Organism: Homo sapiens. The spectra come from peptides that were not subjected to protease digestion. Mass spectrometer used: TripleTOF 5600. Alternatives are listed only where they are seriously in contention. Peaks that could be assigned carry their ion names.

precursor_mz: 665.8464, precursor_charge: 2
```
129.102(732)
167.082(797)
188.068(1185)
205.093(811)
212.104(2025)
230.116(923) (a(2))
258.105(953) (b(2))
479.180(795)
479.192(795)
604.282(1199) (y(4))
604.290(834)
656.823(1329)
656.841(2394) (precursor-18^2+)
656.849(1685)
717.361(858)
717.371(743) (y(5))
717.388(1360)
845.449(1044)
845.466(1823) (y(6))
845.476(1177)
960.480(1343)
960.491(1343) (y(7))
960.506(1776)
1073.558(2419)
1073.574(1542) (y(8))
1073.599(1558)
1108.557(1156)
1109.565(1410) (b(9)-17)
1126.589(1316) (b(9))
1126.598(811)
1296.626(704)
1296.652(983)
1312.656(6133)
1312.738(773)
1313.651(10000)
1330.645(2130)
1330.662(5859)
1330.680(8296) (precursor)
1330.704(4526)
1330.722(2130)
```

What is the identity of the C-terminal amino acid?
The residue is tryptophan (W).

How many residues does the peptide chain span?
A total of 10 residues.

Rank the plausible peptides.
QELDKLRNEW 0.99

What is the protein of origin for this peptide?
Spindle assembly abnormal protein 6 homolog (SASS6, Q6UVJ0), residues 190 to 199.

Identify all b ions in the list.
b2 and b9.

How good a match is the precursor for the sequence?
The theoretical value, m/z 665.8411, yields a relative error of +7.9 ppm.